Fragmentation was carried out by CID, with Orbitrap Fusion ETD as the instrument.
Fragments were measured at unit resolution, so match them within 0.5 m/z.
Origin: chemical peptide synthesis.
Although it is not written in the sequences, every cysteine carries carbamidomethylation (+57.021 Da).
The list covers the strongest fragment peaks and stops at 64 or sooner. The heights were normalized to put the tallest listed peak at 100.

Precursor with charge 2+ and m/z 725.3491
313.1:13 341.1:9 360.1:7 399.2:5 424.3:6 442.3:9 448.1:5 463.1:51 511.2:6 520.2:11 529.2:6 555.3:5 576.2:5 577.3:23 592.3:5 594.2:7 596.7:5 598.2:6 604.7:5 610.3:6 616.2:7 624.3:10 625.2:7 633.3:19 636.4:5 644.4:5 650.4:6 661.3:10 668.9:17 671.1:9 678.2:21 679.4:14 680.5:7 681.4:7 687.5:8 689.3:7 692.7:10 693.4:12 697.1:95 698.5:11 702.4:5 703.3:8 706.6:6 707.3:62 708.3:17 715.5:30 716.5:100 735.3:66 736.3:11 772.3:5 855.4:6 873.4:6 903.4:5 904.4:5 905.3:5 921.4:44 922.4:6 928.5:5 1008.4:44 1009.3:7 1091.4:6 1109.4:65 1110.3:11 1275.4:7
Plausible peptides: {"LAGVTSWGTGCGQR": "99%"}
Mods: only the fixed ones
Calculated monoisotopic mass: 1448.6830 Da
Mass error: +0.4 ppm
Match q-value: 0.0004
Precursor neutral mass: 1448.684 Da
Cleavage: one end was not made by the enzyme
Residues the ladder does not order: G12-Q13
Fragment matches: 313.1: a4, 341.1: b4, 360.1: y3, 424.3: b5-H2O, 442.3: b5, 520.2: y4, 529.2: b6, 555.3: y10²⁺, 577.3: y5, 604.7: y11²⁺, 624.3: y12-H2O²⁺, 633.3: y12²⁺, 661.3: y6-NH3, 668.9: y13²⁺, 678.2: y6, 716.5: precursor-H2O²⁺, 735.3: y7, 736.3: y7 M+1, 772.3: b8, 855.4: b9-H2O, 873.4: b9, 903.4: y8-H2O, 904.4: y8-NH3, 921.4: y8, 922.4: y8 M+1, 1008.4: y9, 1009.3: y9 M+1, 1091.4: y10-H2O, 1109.4: y10, 1110.3: y10 M+1, 1275.4: b13